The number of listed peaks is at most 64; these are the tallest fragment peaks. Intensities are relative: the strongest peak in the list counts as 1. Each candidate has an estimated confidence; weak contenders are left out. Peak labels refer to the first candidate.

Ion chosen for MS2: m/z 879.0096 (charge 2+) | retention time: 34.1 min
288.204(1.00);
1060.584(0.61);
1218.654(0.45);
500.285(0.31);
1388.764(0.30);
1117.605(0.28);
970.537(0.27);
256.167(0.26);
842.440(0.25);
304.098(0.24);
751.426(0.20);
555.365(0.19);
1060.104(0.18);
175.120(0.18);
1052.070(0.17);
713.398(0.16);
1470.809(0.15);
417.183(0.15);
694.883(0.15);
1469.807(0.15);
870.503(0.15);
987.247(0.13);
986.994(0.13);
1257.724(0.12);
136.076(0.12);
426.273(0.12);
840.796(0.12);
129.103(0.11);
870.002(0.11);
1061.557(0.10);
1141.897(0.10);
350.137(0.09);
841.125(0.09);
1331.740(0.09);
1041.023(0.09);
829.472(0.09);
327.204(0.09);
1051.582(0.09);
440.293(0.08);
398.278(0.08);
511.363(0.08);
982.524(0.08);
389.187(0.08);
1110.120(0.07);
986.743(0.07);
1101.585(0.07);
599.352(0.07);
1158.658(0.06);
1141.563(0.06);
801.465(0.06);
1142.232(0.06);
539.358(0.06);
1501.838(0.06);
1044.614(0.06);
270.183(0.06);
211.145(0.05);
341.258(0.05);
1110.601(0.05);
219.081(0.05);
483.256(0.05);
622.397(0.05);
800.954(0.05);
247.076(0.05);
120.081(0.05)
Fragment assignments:
175.120,y1+
288.204,y2+
500.285,y4+
599.352,y5+
713.398,y6+
842.440,y7+
970.537,y8+
1117.605,y9+
1218.654,y10+
1331.740,y11+
1388.764,y12+
694.883,y12++
1501.838,y13+
751.426,y13++
800.954,y14++
829.472,y15++
256.167,b3+
426.273,b5+
539.358,b6+
1044.614,b10+
1158.658,b11+
1257.724,b12+
1469.807,b14+
483.256,y4-NH3+
622.397,b7-H2O+
129.103,a2+
398.278,a5+
511.363,a6+
870.002,parent-H2O++
270.183,int. GVL
327.204,int. GVLG
120.081,Imm-F
870.503,parent-H2O++ iso1
1470.809,b14+ iso1
Candidate: VGVLGLTFKENVPDLR
Confidence in the match: 99%
Modified residues: none
Explained intensity: 62%
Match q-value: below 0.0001
From protein: UDP-glucose/GDP-mannose dehydrogenase family protein (DVU_3176, Q725J7)
Position in protein: 324-339

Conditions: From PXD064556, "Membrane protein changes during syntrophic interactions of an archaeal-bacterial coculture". Organisms in this study: Nitratidesulfovibrio vulgaris str. Hildenborough and Methanococcus maripaludis S2. Sample conditions: material: whole cells; medium: CCMA medium, anaerobic, 37 °C; time: stationary phase. The peptides result from digestion with trypsin. Note that the data were acquired on Orbitrap Exploris 480 with HCD fragmentation.